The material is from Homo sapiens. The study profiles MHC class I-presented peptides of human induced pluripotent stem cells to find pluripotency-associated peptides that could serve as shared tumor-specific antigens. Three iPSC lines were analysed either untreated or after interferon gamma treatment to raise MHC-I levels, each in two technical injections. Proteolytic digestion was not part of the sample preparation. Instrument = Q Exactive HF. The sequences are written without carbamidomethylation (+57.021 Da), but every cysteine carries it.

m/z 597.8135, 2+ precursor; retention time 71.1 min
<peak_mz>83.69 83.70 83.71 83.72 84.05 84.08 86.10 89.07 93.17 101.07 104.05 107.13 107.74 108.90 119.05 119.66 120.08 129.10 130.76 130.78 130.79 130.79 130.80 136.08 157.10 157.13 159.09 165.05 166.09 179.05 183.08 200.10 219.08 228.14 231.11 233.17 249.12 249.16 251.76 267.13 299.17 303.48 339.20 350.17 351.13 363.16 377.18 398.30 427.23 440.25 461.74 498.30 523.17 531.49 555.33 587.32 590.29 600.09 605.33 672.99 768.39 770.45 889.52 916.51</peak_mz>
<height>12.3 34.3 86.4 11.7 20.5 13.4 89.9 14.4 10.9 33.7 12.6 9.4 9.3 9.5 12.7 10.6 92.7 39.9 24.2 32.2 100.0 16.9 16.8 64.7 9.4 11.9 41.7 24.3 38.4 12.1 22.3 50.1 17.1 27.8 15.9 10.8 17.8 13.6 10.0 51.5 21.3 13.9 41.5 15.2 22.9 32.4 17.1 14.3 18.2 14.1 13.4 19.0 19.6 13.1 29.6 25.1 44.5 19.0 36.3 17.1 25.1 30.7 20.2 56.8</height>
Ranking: {"AQVQYPLQTF": "99%"}
Calculated monoisotopic mass: 1193.6081 Da
Mass error: +3.7 ppm
Matched intensity: 42%
Backbone bonds with an ion: 6 of 9
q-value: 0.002
Observed mass: 1193.612 Da
Order not fixed by the main ion series: A1-Q2, P6-Q8
What each peak is:
immonium F 120.08
immonium L/I 86.10
immonium Y 136.08
y2 267.13
b2 200.10
b5 590.29
PLQ internal 339.20
y1 166.09
y5 605.33
immonium Q 101.07
y5-H2O 587.32
y6 768.39
b2-NH3 183.08
b3 299.17
immonium Q-NH3 84.05
b4 427.23
y2-H2O 249.12
y3-H2O 377.18
PLQT internal 440.25